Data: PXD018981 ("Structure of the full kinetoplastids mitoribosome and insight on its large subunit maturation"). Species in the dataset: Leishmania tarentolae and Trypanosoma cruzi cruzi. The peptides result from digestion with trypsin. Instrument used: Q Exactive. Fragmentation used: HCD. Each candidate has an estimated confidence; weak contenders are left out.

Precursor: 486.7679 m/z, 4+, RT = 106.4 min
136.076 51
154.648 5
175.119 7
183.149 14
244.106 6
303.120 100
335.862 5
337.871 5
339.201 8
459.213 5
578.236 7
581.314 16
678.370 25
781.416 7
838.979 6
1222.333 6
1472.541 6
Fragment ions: 175.12 y_1 +R | 581.31 y_5 | 678.37 y_6 +P | 781.42 b_6 | 339.20 PLQ internal | 136.08 Y immonium
Rank 1: YNKLVYPLQFPPATHR (0.90)
Precursor mass error: +0.4 ppm | Share of listed intensity explained: 41% | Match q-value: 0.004 | Organism: Leishmania tarentolae | Residues the ladder does not order: Y1-Y6, P7-F10, P12-H15